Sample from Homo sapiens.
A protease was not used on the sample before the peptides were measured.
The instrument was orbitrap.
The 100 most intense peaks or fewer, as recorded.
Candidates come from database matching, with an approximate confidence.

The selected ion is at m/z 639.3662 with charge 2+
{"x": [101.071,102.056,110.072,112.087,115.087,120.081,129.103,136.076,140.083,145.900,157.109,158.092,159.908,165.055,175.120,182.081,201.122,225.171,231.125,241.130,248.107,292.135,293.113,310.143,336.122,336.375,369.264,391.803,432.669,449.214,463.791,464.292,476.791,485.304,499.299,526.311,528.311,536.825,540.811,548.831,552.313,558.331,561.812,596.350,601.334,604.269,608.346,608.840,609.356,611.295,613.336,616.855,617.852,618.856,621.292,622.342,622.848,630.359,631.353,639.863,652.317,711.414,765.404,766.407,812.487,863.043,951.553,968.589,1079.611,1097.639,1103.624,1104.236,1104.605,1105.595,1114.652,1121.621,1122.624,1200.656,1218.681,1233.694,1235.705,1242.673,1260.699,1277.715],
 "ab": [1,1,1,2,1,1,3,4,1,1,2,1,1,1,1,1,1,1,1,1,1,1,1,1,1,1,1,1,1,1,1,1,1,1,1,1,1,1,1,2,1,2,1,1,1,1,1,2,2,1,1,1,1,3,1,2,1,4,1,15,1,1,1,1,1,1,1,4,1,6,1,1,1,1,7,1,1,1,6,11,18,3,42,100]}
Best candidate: RTVRIWRQY - good
Mods: none | Elemental formula: C58H92N20O13 | Monoisotopic mass: 1276.7153 Da | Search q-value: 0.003
What each peak is: 101.071 (Q immonium); 112.087 (R-17 immonium); 136.076 (Y immonium); 182.081 (y1); 241.130 (b2-17); 293.113 (y2-17); 310.143 (y2); 449.214 (y3-17); 548.831 (b8^2); 552.313 (y8-18^2); 630.359 (prec-18^2); 652.317 (y4); 765.404 (y5); 766.407 (y5 13C); 812.487 (b6); 951.553 (b7-17); 968.589 (b7); 1079.611 (b8-17); 1103.624 (y8-18); 1104.605 (y8-17); 1121.621 (y8); 1122.624 (y8 13C); 1277.715 (prec)